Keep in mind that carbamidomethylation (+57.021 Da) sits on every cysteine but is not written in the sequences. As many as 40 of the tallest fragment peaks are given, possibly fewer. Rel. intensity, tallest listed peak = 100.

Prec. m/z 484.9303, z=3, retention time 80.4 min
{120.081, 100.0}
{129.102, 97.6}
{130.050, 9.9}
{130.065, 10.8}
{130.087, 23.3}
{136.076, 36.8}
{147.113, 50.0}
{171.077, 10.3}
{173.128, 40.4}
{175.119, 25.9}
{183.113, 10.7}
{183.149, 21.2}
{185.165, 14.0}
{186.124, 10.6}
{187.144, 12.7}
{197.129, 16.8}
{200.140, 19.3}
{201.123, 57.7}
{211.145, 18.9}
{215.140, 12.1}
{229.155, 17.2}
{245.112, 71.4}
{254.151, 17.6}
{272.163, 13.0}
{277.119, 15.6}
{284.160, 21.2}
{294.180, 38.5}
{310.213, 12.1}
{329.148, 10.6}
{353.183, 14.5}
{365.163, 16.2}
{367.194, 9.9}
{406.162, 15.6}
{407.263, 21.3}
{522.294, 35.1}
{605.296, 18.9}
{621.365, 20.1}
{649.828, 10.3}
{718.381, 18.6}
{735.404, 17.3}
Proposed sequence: AKFEELNVDLFK, 99%
Elemental formula: C68H105N15O20 | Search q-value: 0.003 | Observed mass: 1451.769 Da
Fragment matches: imm. F (120.081) | y1-H2O (129.102) | y1-NH3 (130.087) | y1 (147.113) | b2-NH3 (183.113) | b2 (200.140) | y2 (294.180) | internal NVD (329.148) | internal FEE (406.162) | y3 (407.263) | y4 (522.294) | b5 (605.296) | y5 (621.365) | b6 (718.381) | y6 (735.404)

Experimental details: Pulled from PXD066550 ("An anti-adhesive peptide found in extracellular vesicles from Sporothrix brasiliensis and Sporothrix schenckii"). Sample: Sporothrix sp. The peptides come from proteins digested with trypsin. Mass spectrometer Orbitrap Exploris 480, fragmentation HCD.